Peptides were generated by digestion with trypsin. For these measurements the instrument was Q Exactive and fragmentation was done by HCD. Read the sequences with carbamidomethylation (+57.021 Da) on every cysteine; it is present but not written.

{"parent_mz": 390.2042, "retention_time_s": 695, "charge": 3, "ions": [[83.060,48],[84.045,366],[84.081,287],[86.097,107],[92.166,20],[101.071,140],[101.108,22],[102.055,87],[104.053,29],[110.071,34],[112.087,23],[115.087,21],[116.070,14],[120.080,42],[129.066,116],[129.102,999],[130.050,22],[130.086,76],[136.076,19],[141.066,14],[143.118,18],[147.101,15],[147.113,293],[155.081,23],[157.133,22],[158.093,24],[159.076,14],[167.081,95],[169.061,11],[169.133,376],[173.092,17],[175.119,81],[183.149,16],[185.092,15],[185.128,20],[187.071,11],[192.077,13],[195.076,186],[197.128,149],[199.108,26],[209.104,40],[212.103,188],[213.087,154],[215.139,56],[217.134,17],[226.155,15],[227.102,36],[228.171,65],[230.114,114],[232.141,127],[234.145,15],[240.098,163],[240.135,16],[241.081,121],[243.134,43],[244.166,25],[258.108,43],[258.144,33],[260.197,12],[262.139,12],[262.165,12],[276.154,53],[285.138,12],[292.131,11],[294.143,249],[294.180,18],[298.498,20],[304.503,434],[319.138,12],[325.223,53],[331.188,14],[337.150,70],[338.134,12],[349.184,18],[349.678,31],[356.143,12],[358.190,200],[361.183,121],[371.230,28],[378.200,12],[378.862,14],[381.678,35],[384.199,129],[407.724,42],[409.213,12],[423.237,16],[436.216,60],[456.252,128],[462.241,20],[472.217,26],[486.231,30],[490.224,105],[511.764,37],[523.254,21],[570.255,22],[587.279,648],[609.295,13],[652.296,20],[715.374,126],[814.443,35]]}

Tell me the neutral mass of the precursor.
The value is 1167.591 Da, the product of (m/z − 1.00728) and 3.

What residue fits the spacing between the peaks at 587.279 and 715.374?
Gap 128.095: lysine (K), residue mass 128.095.

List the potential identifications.
- QEPVKPEEGR [almost certain, 99%]

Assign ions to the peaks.
175.119 (y1); 232.141 (y2); 361.183 (y3); 490.224 (y4); 587.279 (y5); 294.143 (y5 2+); 715.374 (y6); 358.190 (y6 2+); 814.443 (y7); 407.724 (y7 2+); 456.252 (y8 2+); 304.503 (y8 3+); 258.108 (b2); 158.093 (y1-NH3); 472.217 (y4-H2O); 570.255 (y5-NH3); 285.138 (y5-H2O 2+); 349.184 (y6-H2O 2+); 349.678 (y6-NH3 2+); 511.764 (y9-H2O 2+); 240.098 (b2-H2O); 241.081 (b2-NH3); 337.150 (b3-H2O); 338.134 (b3-NH3); 436.216 (b4-H2O); 331.188 (b6-H2O 2+); 101.071 (a1); 230.114 (a2); 384.199 (parent-H2O 3+); 325.223 (int(PVK)); 356.143 (int(PEE)); 84.045 (imm(E-H2O)); 84.081 (imm(K-NH3)); 101.108 (imm(K)); 102.055 (imm(E)); 112.087 (imm(R-NH3))